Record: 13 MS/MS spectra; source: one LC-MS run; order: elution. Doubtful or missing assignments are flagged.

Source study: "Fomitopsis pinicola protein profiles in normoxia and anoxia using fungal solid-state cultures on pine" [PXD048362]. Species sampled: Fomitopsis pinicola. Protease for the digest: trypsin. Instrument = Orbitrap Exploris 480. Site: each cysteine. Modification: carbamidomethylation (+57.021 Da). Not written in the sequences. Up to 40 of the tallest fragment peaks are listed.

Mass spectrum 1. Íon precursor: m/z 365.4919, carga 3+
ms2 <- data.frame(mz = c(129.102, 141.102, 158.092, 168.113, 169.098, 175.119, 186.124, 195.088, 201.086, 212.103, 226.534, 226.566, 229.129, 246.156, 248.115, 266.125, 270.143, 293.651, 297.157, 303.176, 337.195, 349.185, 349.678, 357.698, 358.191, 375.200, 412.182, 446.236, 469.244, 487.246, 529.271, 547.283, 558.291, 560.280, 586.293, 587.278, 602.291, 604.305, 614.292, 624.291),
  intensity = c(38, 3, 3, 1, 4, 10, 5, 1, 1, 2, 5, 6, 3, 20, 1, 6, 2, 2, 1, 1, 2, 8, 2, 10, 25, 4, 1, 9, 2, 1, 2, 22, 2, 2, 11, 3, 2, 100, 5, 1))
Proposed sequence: HHTDDGEQR (highly likely)
Peaks accounted for: 175.119 y1+ | 303.176 y2+ | 158.092 y1-NH3+

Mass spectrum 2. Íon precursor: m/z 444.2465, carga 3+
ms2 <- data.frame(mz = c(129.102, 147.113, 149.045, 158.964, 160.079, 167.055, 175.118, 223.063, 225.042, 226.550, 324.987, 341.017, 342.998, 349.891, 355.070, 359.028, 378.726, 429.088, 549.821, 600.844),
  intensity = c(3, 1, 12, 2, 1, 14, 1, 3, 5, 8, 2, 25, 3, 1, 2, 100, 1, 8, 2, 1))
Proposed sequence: MTTQLPSQIRR (highly likely)
Peaks accounted for: 175.118 y1+ | 378.726 y6++ | 549.821 y9++

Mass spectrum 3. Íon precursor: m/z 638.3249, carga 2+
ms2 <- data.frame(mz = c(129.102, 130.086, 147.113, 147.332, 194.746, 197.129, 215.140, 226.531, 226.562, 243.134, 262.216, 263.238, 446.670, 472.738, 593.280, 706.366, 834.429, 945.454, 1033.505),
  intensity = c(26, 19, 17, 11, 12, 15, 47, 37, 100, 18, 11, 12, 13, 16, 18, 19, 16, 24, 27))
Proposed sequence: ELAQQIESETK (almost certain)
Peaks accounted for: 147.113 y1+ | 593.280 y5+ | 706.366 y6+ | 834.429 y7+ | 1033.505 y9+ | 243.134 b2+ | 129.102 y1-H2O+ | 130.086 y1-NH3+ | 945.454 y8-NH3+ | 472.738 y8-H2O++ | 215.140 a2+

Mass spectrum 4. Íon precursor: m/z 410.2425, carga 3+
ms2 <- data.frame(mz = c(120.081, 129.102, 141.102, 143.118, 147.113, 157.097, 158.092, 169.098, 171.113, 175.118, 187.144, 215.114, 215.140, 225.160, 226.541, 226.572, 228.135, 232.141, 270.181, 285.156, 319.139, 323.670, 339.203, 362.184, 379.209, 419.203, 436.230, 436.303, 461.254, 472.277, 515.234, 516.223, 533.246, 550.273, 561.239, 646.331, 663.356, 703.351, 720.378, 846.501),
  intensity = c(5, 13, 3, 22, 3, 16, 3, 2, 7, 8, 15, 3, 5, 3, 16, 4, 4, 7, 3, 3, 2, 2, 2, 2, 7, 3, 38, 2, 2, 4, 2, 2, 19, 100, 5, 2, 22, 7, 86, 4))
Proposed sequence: TLAPTKLDELK (highly likely)
Peaks accounted for: 147.113 y1+ | 846.501 y7+ | 472.277 y8++ | 215.140 b2+ | 129.102 y1-H2O+ | 187.144 a2+
Further peaks fit a co-eluting peptide: VGINGFGR (2+), giving 157.097 b2+ | 175.118 y1+ | 232.141 y2+ | 270.181 b3+ | 379.209 y3+ | 436.230 y4+ | 550.273 y5+ | 663.356 y6+ | 720.378 y7+

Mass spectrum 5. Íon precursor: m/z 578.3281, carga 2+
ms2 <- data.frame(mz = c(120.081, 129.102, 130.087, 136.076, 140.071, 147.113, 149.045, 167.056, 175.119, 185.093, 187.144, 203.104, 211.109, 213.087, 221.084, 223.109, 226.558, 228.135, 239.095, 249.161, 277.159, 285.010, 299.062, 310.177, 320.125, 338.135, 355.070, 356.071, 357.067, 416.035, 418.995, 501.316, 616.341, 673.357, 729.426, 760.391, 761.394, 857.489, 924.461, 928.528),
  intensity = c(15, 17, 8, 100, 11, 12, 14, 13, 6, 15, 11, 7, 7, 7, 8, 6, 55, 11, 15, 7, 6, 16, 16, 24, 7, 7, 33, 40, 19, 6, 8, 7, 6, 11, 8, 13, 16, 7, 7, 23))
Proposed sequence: VQAQLDAVVGR (highly likely)
Peaks accounted for: 175.119 y1+ | 501.316 y5+ | 616.341 y6+ | 729.426 y7+ | 857.489 y8+ | 928.528 y9+ | 228.135 b2+ | 211.109 b2-NH3+

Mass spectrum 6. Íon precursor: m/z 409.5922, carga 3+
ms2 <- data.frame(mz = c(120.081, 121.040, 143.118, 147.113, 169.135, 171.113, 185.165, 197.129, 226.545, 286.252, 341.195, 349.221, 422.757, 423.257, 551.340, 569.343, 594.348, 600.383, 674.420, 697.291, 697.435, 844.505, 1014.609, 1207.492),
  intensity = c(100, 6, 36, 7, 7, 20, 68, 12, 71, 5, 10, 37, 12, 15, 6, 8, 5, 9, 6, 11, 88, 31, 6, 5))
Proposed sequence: VIGIFPSRPIK (almost certain)
Peaks accounted for: 147.113 y1+ | 600.383 y5+ | 697.435 y6+ | 349.221 y6++ | 844.505 y7+ | 422.757 y7++ | 1014.609 y9+ | 185.165 a2+ | 143.118 internal IG-CO | 171.113 internal IG | 341.195 internal PSR | 120.081 Imm-F

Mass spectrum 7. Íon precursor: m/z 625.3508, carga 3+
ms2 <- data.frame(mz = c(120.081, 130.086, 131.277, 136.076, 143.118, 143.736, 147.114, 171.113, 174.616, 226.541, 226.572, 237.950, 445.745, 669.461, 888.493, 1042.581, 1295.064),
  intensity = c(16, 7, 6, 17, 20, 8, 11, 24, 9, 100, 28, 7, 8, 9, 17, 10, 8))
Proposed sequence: VAAGLDAFSSSAQPVKVVK (about even)
Peaks accounted for: 147.114 y1+ | 669.461 y6+ | 171.113 b2+ | 130.086 y1-NH3+ | 143.118 a2+ | 120.081 Imm-F

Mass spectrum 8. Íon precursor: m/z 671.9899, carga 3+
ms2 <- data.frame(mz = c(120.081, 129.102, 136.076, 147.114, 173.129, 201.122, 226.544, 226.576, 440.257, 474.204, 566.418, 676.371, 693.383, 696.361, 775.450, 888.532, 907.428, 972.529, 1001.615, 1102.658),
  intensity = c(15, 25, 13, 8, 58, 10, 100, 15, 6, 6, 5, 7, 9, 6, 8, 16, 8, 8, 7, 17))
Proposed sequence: TVFDGHQQEIYSLDFSK (about even)
Peaks accounted for: 147.114 y1+ | 696.361 y6+ | 907.428 y15++ | 201.122 b2+ | 129.102 y1-H2O+ | 173.129 a2+ | 120.081 Imm-F | 136.076 Imm-Y

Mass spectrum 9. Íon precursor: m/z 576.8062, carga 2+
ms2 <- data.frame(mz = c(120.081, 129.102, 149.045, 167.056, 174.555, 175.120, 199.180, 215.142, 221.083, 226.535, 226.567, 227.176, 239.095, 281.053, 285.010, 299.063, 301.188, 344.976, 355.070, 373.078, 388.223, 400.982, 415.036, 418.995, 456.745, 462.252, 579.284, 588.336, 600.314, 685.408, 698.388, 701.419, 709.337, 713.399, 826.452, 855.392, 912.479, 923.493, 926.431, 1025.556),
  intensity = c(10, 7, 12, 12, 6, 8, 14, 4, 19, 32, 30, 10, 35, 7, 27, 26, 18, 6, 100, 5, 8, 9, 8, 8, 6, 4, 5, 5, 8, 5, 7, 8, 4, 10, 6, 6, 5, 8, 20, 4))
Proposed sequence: ILAFEGAFER (highly likely)
Peaks accounted for: 175.120 y1+ | 579.284 y5+ | 855.392 y7+ | 926.431 y8+ | 227.176 b2+ | 199.180 a2+ | 120.081 Imm-F
Further peaks fit a co-eluting peptide: QRIDSIQALLTVSPGK (3+), giving 301.188 y3+ | 588.336 y6+ | 701.419 y7+ | 912.479 b8+

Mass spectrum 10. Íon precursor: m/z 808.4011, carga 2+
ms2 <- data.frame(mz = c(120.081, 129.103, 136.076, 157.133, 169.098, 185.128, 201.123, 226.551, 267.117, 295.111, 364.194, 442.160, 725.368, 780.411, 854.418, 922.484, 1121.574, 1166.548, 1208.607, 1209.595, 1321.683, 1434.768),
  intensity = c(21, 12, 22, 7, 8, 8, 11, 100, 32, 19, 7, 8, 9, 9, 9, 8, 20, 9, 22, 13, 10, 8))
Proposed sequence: MYISPAVEAFGFQR (highly likely)
Peaks accounted for: 725.368 y6+ | 854.418 y7+ | 1121.574 y10+ | 1208.607 y11+ | 1321.683 y12+ | 295.111 b2+ | 1166.548 b11+ | 267.117 a2+ | 169.098 internal PA | 201.123 internal IS | 120.081 Imm-F | 136.076 Imm-Y

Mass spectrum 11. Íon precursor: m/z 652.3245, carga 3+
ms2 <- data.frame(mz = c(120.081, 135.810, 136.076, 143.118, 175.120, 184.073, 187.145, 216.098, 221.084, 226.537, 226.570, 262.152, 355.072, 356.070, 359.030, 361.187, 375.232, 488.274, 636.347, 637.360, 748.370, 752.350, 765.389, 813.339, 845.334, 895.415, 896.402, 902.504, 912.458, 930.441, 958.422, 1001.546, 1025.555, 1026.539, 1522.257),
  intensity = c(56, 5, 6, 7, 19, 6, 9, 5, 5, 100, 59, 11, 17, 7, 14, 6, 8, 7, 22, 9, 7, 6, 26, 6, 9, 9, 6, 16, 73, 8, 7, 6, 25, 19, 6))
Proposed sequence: GNGGSGTVSNVLFENFISR (highly likely)
Peaks accounted for: 175.120 y1+ | 262.152 y2+ | 375.232 y3+ | 636.347 y5+ | 765.389 y6+ | 912.458 y7+ | 1025.555 y8+ | 930.441 b11+ | 748.370 y6-NH3+ | 813.339 b10-H2O+ | 120.081 Imm-F

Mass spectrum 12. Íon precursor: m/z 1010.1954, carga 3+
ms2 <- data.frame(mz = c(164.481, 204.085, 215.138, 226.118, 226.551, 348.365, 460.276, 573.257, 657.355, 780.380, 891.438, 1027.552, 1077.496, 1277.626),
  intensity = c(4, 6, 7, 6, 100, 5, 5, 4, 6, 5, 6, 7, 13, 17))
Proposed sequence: TLATAQALAADLPQTTAISLDASNTEALEK (about even)
Peaks accounted for: 460.276 y4+ | 891.438 y8+ | 1077.496 y10+ | 1277.626 y12+ | 215.138 b2+ | 657.355 b7+ | 1027.552 b11+

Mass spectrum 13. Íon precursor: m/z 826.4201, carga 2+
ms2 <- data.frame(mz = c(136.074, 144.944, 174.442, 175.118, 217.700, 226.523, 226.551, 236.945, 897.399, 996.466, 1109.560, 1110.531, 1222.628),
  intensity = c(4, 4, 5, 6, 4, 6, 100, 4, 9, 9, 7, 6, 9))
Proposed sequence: GAMGILLVYDVTDER (highly likely)
Peaks accounted for: 175.118 y1+ | 897.399 y7+ | 996.466 y8+ | 1109.560 y9+ | 1222.628 y10+ | 136.074 Imm-Y